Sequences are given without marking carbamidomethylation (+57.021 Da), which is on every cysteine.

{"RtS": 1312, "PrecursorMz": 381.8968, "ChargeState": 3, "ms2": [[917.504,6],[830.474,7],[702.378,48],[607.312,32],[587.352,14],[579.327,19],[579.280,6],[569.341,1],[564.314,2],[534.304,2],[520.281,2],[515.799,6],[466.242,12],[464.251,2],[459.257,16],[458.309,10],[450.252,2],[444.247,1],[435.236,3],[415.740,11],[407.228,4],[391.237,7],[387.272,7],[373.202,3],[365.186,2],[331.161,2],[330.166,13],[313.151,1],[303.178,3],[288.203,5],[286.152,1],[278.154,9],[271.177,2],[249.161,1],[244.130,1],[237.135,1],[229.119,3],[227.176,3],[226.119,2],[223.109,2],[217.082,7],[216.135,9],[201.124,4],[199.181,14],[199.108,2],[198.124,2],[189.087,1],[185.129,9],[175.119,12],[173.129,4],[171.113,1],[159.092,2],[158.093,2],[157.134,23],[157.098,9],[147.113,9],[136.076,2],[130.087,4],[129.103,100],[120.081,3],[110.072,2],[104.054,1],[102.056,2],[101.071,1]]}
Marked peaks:
y1+: 175.119
y2+: 288.203
y3+: 387.272
y4+: 458.309
y5+: 587.352
y6+: 702.378
y7+: 830.474
y7++: 415.740
y8+: 917.504
y8++: 459.257
y9++: 515.799
b2+: 227.176
y1-NH3+: 158.093
y2-NH3+: 271.177
y5-H2O+: 569.341
y7-NH3++: 407.228
y8-H2O++: 450.252
a2+: 199.181
int. SKD-H2O: 313.151
int. SKD: 331.161
int. LSKD: 444.247
imm. E: 102.056
Ranked matches:
1. ILSKDEAVLR - secure, 99%
Modified residues: none; Theoretical neutral mass: 1142.6659 Da; Mass error: +2.3 ppm; Bond coverage: 9 of 9; Source protein: Fumarylacetoacetase (LOC116295459, A0A6P8HUT2); Protein positions: 88-97; Measured neutral mass: 1142.669 Da

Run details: Species: Actinia fragacea. Experimental condition: extract: SDT buffer protein extract, trypsin digest. The proteins underwent trypsin digestion. Run on Q Exactive HF, fragmented with HCD.